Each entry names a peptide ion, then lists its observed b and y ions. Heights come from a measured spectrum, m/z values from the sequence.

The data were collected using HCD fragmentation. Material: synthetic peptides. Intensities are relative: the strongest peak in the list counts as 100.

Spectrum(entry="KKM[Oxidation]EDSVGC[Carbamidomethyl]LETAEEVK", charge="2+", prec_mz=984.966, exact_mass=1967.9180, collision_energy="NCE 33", MZ=np.array([246.181, 147.113, 504.266, 375.224, 805.394, 257.197, 648.302, 676.351, 834.403]), rel=np.array([100, 82, 58, 51, 49, 45, 43, 34, 28]), label=["y2", "y1", "y4", "y3", "y7", "b2", "b5", "y6", "b7"])

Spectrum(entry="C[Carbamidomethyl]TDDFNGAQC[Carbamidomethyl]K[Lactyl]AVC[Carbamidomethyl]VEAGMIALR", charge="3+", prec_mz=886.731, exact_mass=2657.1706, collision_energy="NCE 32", MZ=np.array([860.466, 660.386, 175.119, 731.423, 959.534, 359.240, 472.324, 603.365, 288.203, 1218.633, 302.186, 1010.492, 1119.565, 899.863, 810.272, 1649.817]), rel=np.array([100, 94, 92, 67, 57, 38, 34, 25, 24, 8, 7, 6, 2, 2, 2, 1]), label=["y8", "y6", "y1", "y7", "y9", "y3", "y4", "y5", "y2", "y11", "y5^2+", "y18^2+", "y10", "b15^2+", "b7", "y14"])

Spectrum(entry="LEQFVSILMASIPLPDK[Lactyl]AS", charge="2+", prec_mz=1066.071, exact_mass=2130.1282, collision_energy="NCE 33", MZ=np.array([589.283, 799.420, 371.193, 518.261, 243.134, 377.203, 912.504, 702.367, 617.329, 704.361, 817.445, 930.529, 1061.570, 492.230]), rel=np.array([100, 59, 24, 14, 12, 12, 10, 9, 8, 8, 7, 5, 3, 2]), label=["y5", "y7", "b3", "b4", "b2", "y3", "y8", "y6", "b5", "b6", "b7", "b8", "b9", "y4"])

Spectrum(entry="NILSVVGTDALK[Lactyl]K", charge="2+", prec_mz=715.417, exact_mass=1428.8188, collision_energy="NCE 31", MZ=np.array([228.134, 804.446, 903.515, 1089.615, 341.218, 1202.699, 347.229, 531.350, 1002.583, 147.113, 428.250, 460.313, 747.425, 646.377, 626.387, 501.795, 527.319, 545.311, 1315.783]), rel=np.array([100, 57, 52, 46, 38, 33, 29, 20, 16, 13, 12, 9, 7, 4, 2, 2, 1, 1, 1]), label=["b2", "y7", "y8", "y10", "b3", "y11", "y2", "y4", "y9", "y1", "b4", "y3", "y6", "y5", "b6", "y9^2+", "b5", "y10^2+", "y12"])

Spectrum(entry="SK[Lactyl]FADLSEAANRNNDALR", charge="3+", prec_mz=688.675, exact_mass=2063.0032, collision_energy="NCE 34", MZ=np.array([888.935, 815.401, 288.155, 722.369, 359.240, 779.882, 665.827, 435.224, 175.119, 557.789, 1043.534, 622.311, 702.353, 522.271, 288.203, 474.267, 506.261, 588.310, 546.764, 988.993, 621.288, 429.731, 1092.521, 486.752, 950.447]), rel=np.array([100, 45, 37, 30, 20, 20, 12, 12, 10, 9, 3, 3, 2, 2, 1, 1, 1, 1, 1, 1, 1, 1, 1, 1, 1]), label=["y16^2+", "y15^2+", "b2", "y13^2+", "y3", "y14^2+", "y12^2+", "b3", "y1", "y10^2+", "y9", "y11^2+", "y6", "y9^2+", "y2", "y4", "b4", "y5", "b10^2+", "y17^2+", "b5", "y7^2+", "b10", "y8^2+", "b8"])

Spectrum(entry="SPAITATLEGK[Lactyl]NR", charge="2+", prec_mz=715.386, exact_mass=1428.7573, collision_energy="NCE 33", MZ=np.array([1061.559, 256.129, 960.511, 889.474, 1174.643, 185.092, 546.299, 675.342, 1245.680, 788.426, 369.213, 175.119, 470.261, 541.298, 289.162, 642.346, 489.278, 671.870]), rel=np.array([100, 70, 41, 37, 21, 21, 19, 18, 16, 15, 12, 9, 4, 2, 2, 1, 1, 1]), label=["y9", "b3", "y8", "y7", "y10", "b2", "y4", "y5", "y11", "y6", "b4", "y1", "b5", "b6", "y2", "b7", "y3", "y12^2+"])

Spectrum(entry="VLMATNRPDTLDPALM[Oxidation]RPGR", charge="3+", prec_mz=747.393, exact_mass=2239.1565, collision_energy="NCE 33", MZ=np.array([457.255, 1327.667, 998.509, 213.160, 329.193, 175.119, 621.835, 1014.509, 786.429, 727.875, 344.200, 913.504, 485.294, 1071.051, 1099.556, 1212.641, 243.151, 415.237, 316.668, 1495.757, 408.729]), rel=np.array([100, 82, 12, 11, 7, 6, 5, 3, 3, 2, 2, 2, 2, 1, 1, 1, 1, 1, 1, 1, 1]), label=["y8^2+", "b12", "b9", "b2", "y3", "y1", "y11^2+", "y18^2+", "b7", "y13^2+", "b3", "y8", "y4", "y19^2+", "b10", "b11", "y4^2+", "b4", "y5^2+", "b14", "y7^2+"])